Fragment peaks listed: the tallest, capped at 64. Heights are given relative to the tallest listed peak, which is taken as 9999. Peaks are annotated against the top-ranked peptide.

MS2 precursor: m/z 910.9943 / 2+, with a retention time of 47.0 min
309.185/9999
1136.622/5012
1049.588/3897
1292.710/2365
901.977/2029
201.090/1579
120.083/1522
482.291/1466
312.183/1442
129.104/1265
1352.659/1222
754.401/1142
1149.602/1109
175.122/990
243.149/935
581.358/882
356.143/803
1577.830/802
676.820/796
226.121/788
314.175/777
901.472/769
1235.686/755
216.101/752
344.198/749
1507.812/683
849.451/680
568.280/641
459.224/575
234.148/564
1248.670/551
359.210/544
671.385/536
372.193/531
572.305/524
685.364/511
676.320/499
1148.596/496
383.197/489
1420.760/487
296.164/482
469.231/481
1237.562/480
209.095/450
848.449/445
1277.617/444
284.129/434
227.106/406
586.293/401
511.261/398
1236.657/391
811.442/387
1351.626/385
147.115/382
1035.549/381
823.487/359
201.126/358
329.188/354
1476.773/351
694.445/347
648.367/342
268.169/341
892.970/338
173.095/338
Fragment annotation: y1 +R = 175.122; y2 +H = 312.183; y4 +GI = 482.291; y5 +V = 581.358; y6 +I = 694.445; y7 +E = 823.487; y9 +PE = 1049.588; y10 +S = 1136.622; y11 +V = 1235.686; y12 +G = 1292.710; y13 +Q = 1420.760; y14 +S = 1507.812; y14++ = 754.401; b2 +EA = 201.090; b3 +I = 314.175; b6 +SQG = 586.293; b7 +V = 685.364; b3-H2O = 296.164; b4-H2O = 383.197; b5-H2O = 511.261; b6-H2O = 568.280; a2 = 173.095; precursor-H2O++ = 901.977; IS internal = 201.126; PE-H2O internal = 209.095; SQ internal = 216.101; PE internal = 227.106; ISQ internal = 329.188; SQGV internal = 372.193
Rank 1: EAISQGVSPEEIVGIHR
Estimated probability: 99%
Elemental formula: C78H129N23O27; Calculated monoisotopic mass: 1819.9428 Da; Precursor mass error: +17.1 ppm; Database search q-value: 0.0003; Neutral mass: 1819.974 Da; Order taken from the database: E1-A2, P9-E10, G14-I15

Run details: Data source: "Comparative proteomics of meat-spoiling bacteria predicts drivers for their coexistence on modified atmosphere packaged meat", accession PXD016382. enzyme=trypsin. Run on Q Exactive HF-X, fragmented with HCD.